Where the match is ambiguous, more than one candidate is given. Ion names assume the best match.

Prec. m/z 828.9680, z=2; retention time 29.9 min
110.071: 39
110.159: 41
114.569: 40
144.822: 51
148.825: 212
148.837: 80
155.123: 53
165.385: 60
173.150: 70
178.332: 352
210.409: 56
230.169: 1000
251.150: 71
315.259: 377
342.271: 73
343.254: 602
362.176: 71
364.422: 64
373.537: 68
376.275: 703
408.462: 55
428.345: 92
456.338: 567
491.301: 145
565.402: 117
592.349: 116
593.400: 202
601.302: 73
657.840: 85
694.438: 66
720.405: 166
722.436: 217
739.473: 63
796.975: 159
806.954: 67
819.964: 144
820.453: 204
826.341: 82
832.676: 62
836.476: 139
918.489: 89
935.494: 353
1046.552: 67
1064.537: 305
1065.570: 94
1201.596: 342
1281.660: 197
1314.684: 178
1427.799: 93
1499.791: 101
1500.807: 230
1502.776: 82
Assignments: 376.275 is y1+, 491.301 is y2+, 592.349 is y3+, 720.405 is y4+, 935.494 is y6+, 1064.537 is y7+, 1201.596 is y8+, 601.302 is y8++, 1314.684 is y9+, 657.840 is y9++, 343.254 is b1+, 456.338 is b2+, 593.400 is b3+, 722.436 is b4+, 836.476 is b5+, 1281.660 is b9+, 315.259 is a1+, 428.345 is a2+, 565.402 is a3+, 694.438 is a4+, 819.964 is parent-H2O++, 820.453 is parent-NH3++, 251.150 is int LH, 110.071 is H immonium, 230.169 is tag ion
Rank 1: (tmt)-ILHENTQTDK(tmt) (near certain)
Theoretical neutral mass: 1655.9248 Da | Mass error: -2.0 ppm | Explained intensity: 72% | Backbone bonds with an ion: 9 of 9 | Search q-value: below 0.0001 | Protein: Monofunctional C1-tetrahydrofolate synthase, mitochondrial (MTHFD1L, Q6UB35) | Species: Homo sapiens | Neutral mass: 1655.921 Da | Residues the ladder does not order: none

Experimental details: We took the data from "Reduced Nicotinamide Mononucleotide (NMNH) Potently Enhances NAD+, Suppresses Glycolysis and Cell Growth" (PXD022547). Sample source (organism): Homo sapiens. Recorded for this sample: material: cultured cells. The proteins had been digested by trypsin. Spectra were recorded on Orbitrap Fusion Lumos using HCD fragmentation.